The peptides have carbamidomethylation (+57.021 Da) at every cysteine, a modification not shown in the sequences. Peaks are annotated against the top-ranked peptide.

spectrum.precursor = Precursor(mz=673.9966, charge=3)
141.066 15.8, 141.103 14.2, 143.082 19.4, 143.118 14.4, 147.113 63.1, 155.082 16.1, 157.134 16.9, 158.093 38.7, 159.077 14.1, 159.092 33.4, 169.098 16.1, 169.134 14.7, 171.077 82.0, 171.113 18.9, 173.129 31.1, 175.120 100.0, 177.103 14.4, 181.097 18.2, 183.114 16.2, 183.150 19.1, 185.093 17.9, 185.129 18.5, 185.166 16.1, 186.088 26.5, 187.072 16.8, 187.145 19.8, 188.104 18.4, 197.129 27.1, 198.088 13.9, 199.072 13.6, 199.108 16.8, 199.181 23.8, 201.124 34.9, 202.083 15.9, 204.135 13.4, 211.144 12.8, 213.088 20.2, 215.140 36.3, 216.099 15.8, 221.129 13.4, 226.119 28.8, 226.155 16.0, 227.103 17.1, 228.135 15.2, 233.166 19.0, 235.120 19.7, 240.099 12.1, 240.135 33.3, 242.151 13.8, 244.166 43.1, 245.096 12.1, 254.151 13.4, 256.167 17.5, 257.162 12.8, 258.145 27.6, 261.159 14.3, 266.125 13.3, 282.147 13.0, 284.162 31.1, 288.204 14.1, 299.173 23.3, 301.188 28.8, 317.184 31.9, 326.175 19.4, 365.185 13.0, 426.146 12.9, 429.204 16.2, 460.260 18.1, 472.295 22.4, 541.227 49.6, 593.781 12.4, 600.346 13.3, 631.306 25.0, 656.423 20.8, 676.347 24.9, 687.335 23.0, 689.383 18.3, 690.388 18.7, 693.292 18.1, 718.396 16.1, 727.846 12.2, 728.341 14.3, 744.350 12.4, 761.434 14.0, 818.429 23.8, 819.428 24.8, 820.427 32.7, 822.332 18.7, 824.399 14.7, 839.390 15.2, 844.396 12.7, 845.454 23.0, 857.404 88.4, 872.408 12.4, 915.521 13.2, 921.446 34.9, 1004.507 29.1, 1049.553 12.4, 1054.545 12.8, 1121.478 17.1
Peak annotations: 147.113 = y1 +K | 690.388 = y7 | 819.428 = y8 +E | 266.125 = b3 +GHA | 844.396 = b9 | 257.162 = y2-H2O | 258.145 = y2-NH3 | 744.350 = y15-NH3++
Peptide matches:
1) GHAYSVTGAEEVESAGSLQK, 90%
Theoretical neutral mass: 2018.9545 Da | Precursor mass error: +6.7 ppm | Intensity explained: 8% | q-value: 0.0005 | Species: Cavia porcellus

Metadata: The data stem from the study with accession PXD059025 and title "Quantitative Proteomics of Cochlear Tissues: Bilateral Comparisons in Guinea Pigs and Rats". The study covers Rattus norvegicus and Cavia porcellus. Conditions of this sample: run type: fraction series; material: cochlea (whole tissue); health: healthy; extract: SDS-PAGE in-gel trypsin digest; fraction: gel slice 4. The peptides come from proteins digested with trypsin. The instrument in this experiment was Q Exactive; ions were fragmented by HCD.